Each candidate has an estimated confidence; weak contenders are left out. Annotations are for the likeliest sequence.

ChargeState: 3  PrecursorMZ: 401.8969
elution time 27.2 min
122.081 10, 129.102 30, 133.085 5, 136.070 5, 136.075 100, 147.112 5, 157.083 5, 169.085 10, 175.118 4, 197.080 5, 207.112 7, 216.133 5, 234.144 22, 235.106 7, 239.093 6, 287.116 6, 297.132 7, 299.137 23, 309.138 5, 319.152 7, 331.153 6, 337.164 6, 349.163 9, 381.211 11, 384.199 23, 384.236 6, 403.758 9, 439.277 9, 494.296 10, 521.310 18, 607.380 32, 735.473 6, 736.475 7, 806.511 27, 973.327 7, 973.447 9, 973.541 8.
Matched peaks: 129.102: y1-H2O; 136.075: Y immonium; 147.112: y1; 207.112: internal YA-CO; 216.133: y2-H2O; 234.144: y2; 235.106: internal YA; 299.137: a2; 381.211: y3; 403.758: y7++; 439.277: y8++; 494.296: y4; 607.380: y5; 735.473: y6; 806.511: y7
Rank 1: YYAAKLLFSK
Assignment confidence: confident
Modifications: none
Calculated mass: 1202.6699 Da
Explained intensity: 64%
Protein's organism: Spironucleus salmonicida
Precursor neutral mass: 1202.669 Da
Order not shown by the fragments: none

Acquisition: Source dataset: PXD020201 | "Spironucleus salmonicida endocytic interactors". Sampled organism(s): Spironucleus salmonicida. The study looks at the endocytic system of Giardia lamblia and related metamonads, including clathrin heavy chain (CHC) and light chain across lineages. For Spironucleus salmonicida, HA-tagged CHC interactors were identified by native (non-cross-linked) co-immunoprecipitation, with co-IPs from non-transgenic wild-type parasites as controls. Sample details: extract: native anti-HA co-immunoprecipitation eluate. The enzyme used for digestion was trypsin. Data acquired on Orbitrap Fusion Lumos.